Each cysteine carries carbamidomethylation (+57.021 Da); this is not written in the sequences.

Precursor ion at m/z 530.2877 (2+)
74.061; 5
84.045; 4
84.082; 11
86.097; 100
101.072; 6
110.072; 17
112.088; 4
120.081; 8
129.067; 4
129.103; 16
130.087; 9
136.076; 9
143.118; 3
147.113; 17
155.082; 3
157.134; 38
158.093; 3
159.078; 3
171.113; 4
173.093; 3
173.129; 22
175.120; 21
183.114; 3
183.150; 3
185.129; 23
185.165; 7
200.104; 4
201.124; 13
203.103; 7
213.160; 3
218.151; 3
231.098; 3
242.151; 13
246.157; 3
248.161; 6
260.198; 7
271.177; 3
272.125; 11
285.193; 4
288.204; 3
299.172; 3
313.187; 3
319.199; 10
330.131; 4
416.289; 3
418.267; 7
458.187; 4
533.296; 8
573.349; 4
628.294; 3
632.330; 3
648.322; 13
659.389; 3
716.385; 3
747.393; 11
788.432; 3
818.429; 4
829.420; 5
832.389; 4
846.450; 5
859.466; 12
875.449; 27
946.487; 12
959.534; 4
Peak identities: 74.061 (Imm-T) | 84.082 (Imm-K-NH3) | 86.097 (Imm-L/I) | 101.072 (int(AG-CO)) | 129.067 (int(AG)) | 129.103 (y1-H2O) | 130.087 (y1-NH3) | 143.118 (int(AV-CO)) | 147.113 (y1) | 155.082 (int(AT-H2O)) | 157.134 (a2) | 171.113 (int(AV)) | 173.093 (int(AT)) | 185.129 (b2) | 200.104 (int(AGA)) | 242.151 (b3) | 248.161 (y2) | 285.193 (a4) | 299.172 (int(AGAV)) | 313.187 (b4) | 319.199 (y3) | 330.131 (int(VDD)) | 418.267 (y4) | 533.296 (y5) | 648.322 (y6) | 747.393 (y7) | 818.429 (y8) | 875.449 (y9) | 946.487 (y10)
Candidates:
* LAGAVDDVATK (prob. 0.99)
Elemental formula: C45H78N12O17
Calculated mass: 1058.5608 Da
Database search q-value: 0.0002
Taxon: Streptomyces rimosus
Order not shown by the fragments: none

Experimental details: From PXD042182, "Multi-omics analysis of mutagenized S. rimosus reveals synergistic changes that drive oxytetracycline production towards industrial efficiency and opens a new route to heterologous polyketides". The sample was sourced from Streptomyces rimosus subsp. rimosus. Experimental condition: material: cells. Protease used: trypsin. The experiment used Q Exactive HF as its mass spectrometer. Note that fragments of known charge are reported as if singly charged.